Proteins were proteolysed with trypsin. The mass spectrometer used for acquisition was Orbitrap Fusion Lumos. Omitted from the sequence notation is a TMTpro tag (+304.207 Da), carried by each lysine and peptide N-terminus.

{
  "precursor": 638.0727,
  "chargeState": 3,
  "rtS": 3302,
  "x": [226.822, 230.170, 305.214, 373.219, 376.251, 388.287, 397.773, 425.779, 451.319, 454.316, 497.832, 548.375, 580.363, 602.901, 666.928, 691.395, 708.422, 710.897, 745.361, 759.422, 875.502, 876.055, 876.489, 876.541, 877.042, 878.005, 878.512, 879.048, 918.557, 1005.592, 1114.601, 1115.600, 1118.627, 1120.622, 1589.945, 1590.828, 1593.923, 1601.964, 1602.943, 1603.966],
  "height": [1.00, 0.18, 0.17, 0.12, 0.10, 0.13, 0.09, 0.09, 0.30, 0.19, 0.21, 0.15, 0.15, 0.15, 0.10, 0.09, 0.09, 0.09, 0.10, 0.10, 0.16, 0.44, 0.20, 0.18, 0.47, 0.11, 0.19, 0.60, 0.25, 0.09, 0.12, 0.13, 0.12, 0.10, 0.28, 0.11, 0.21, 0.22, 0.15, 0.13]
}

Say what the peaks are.
intact tag	305.214
b2++	397.773
y1+	451.319
b3++	454.316
b4++	497.832
y2+	580.363
b6++	602.901
b7++	666.928
y3-NH3+	691.395
y3+	708.422
y5+	918.557
y6+	1005.592

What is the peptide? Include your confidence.
GKISPLQEK [0.99]

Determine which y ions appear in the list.
y1, y2, y3, y5 and y6.

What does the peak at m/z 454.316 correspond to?
It is b3++ at m/z 454.316: the first 3 residues (GKI), charge 2+.

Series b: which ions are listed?
b2, b3, b4, b6 and b7.

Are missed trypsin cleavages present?
1: after K2.